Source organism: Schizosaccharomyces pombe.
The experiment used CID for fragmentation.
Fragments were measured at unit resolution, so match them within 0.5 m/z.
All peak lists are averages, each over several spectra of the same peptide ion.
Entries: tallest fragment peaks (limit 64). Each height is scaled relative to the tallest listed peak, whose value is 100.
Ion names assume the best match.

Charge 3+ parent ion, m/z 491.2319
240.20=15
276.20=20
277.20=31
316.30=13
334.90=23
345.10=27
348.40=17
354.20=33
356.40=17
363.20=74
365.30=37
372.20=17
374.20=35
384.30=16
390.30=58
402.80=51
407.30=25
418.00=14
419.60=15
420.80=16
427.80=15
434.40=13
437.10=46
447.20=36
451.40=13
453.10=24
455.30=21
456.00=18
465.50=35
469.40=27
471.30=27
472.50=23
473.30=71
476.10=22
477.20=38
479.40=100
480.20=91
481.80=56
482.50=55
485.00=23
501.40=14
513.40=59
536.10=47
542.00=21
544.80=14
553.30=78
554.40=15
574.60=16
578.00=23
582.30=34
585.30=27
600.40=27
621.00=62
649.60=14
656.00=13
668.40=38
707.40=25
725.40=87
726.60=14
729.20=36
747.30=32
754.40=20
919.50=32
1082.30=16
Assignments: 276.20 is y2, 277.20 is y4++, 334.90 is y5++, 363.20 is y6++, 365.30 is b7-H2O++, 374.20 is b7++, 384.30 is b4, 390.30 is y3, 402.80 is b8++, 427.80 is y7-H2O++, 437.10 is y7++, 451.40 is b9-H2O++, 471.30 is y8-H2O++, 513.40 is b5, 542.00 is b10++, 544.80 is y9++, 553.30 is y4, 554.40 is y4 isotope, 600.40 is b6, 649.60 is b12++, 668.40 is y5, 707.40 is y6-H2O, 725.40 is y6, 726.60 is y6 isotope, 919.50 is b9
Possible sequences: {"VNAVESFGDYNTR": "99%"}
PTMs: none
Explained intensity: 42%
Bonds covered: 9 of 12
From protein: Thioredoxin-2, mitochondrial (trx2, O94504)
Species: Schizosaccharomyces pombe
Stretches of unproven order: V1-V4